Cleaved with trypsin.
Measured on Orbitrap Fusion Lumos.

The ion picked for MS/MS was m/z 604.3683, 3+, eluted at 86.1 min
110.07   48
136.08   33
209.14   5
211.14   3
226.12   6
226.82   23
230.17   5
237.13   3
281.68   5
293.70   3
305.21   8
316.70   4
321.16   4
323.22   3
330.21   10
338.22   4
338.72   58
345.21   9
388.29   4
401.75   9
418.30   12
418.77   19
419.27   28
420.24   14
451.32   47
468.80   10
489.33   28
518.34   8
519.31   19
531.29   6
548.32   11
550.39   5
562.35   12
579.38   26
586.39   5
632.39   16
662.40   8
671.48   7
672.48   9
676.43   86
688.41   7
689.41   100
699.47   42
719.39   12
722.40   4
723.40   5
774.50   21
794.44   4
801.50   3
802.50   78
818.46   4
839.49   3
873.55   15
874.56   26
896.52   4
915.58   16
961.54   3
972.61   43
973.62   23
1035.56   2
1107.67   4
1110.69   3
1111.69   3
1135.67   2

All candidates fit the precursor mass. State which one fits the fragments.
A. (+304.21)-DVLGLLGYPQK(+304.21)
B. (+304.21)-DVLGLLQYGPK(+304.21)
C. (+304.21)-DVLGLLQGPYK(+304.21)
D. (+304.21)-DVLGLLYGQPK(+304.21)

(A)

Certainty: 0.99
Ion assignments: 136.08 is Imm-Y, 226.12 is int. PQ, 281.68 is y2-NH3++, 305.21 is tag ion, 330.21 is y3-NH3++, 338.72 is y3++, 420.24 is b1+, 451.32 is y1+, 519.31 is b2+, 562.35 is y2-NH3+, 579.38 is y2+, 632.39 is b3+, 676.43 is y3+, 689.41 is b4+, 802.50 is b5+, 839.49 is y4+, 896.52 is y5+, 915.58 is b6+, 972.61 is b7+, 1107.67 is a8+, 1135.67 is b8+
Apparently also in the isolation window: (+304.21)-LAPLHVVIIPIYR, charge 3, m/z 603.39; its peaks: 489.33 is b2+, 548.32 is y4+, 586.39 is b3+, 699.47 is b4+, 873.55 is y7+